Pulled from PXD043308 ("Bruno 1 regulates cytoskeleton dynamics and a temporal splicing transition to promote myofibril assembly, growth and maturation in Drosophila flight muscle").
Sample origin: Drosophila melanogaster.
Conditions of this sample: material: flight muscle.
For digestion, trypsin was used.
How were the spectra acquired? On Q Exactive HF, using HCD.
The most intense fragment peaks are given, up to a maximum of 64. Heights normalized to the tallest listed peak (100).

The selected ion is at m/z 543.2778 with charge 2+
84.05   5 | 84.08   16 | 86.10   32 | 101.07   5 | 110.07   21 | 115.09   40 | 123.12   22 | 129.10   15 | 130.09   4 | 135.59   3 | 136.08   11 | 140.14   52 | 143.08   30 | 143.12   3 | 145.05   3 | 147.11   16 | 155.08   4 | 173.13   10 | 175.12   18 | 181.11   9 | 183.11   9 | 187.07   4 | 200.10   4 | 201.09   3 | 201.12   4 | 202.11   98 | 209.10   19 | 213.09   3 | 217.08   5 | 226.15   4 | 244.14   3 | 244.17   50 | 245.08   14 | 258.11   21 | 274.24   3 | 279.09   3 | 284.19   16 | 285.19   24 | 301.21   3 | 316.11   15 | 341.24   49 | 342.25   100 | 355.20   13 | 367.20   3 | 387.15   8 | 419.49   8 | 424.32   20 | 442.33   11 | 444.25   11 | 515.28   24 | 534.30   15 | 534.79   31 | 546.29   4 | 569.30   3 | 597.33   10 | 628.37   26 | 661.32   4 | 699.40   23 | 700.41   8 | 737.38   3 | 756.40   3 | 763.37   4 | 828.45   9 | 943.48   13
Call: AADEALAAEPK (prob. 0.99)
Molecular formula: C46H76N12O18
Calculated monoisotopic mass: 1084.5401 Da
Error: +0.9 ppm
Intensity explained: 37%
Bonds covered: 8 of 10
Source protein: Elongation factor 1-gamma (eEF1gamma, Q9NJH0)
Position in protein: 261-271
Protein's organism: Drosophila melanogaster
Termini: one end was not made by the enzyme
Ions assigned: 244.17 = y2, 115.09 = a2, 86.10 = imm L/I, 143.08 = b2, 628.37 = y6, 515.28 = y5, 699.40 = y7, 258.11 = b3, 84.08 = imm K-NH3, 147.11 = y1, 316.11 = ADE internal, 129.10 = y1-H2O, 943.48 = y9, 355.20 = y3-H2O, 444.25 = y4, 828.45 = y8, 387.15 = b4, 84.05 = imm E-H2O, 130.09 = y1-NH3, 226.15 = y2-H2O